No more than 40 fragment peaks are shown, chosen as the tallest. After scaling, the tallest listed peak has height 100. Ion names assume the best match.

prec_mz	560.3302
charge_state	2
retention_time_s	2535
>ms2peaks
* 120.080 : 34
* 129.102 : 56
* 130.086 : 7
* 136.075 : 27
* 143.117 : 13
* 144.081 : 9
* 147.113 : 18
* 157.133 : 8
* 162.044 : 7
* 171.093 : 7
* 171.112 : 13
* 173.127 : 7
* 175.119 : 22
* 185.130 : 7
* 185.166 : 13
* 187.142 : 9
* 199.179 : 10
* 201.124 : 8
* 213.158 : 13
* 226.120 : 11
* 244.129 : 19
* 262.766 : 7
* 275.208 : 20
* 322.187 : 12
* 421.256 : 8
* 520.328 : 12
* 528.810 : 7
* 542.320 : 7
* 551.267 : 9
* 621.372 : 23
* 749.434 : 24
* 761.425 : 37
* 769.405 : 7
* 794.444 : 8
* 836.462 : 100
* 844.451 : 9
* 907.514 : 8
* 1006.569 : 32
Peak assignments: 120.08 is imm F, 143.12 is a2, 171.11 is b2, 173.13 is internal-IS-CO, 175.12 is y1, 201.12 is internal-IS, 322.19 is y2, 421.26 is y3, 520.33 is y4, 621.37 is y5, 749.43 is y6, 836.46 is y7, 1006.57 is y9
ID: LGISQTVVFR (99%)
Mods: none
Molecular formula: C51H86N14O14
Intensity explained: 48%
Backbone bonds with an ion: 9 of 9
Protein's organism: Caenorhabditis elegans
Residues the ladder does not order: none

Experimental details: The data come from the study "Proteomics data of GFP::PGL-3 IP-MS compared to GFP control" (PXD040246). The sample was prepared from Caenorhabditis elegans. The protein sample was treated with trypsin for digestion. How were the spectra acquired? On Orbitrap Exploris 480, using HCD.